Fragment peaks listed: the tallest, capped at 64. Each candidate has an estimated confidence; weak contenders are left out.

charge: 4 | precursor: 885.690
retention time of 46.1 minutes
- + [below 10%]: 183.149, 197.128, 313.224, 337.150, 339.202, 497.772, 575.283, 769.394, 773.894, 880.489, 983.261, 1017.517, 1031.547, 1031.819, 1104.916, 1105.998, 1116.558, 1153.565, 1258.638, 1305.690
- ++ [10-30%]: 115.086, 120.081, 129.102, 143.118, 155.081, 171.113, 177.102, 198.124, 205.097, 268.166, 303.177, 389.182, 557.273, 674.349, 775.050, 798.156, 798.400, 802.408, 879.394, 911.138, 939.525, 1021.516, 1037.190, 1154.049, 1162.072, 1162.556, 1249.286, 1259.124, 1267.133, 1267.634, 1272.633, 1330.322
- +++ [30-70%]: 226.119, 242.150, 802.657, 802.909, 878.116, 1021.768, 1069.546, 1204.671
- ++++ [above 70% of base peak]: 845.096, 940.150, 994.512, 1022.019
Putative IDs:
#1 GFEPQYSVVPIPGTSPARWVEEFYRQSEQR (90%)
Mods: none; Bond coverage: 11 of 29; Protein's organism: Akkermansia muciniphila; Order taken from the database: G1-F2, P10-I11, P12-E22, F23-E28, Q29-R30
Identified fragments:
120.081	immonium F
177.102	a2
205.097	b2
268.166	int IPG
303.177	y2
389.182	int PQY
557.273	y8(2+)
575.283	int PQYSV
674.349	int PQYSVV
775.050	y19(3+)
802.408	y27(4+)
802.657	y27(4+) isotope
802.909	y27(4+) 2nd isotope
845.096	y21(3+)
878.116	y22(3+)
911.138	y23(3+)
940.150	y24(3+)
994.512	y25(3+)
1037.190	y26(3+)
1069.546	y27(3+)
1153.565	y19-NH3(2+)
1162.072	y19(2+)
1258.638	y21-NH3(2+)
1267.133	y21(2+)
1267.634	y21(2+) isotope

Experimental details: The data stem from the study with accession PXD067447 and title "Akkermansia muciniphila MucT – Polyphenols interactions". Source species: Akkermansia muciniphila ATCC BAA-835. Recorded for this sample: strain: MucT (ATCC BAA-835); material: cells; medium: basal medium; treatment: vehicle control; time: 21 h. Protein cleavage by trypsin. MS/MS on Orbitrap Exploris 480, fragmentation by HCD.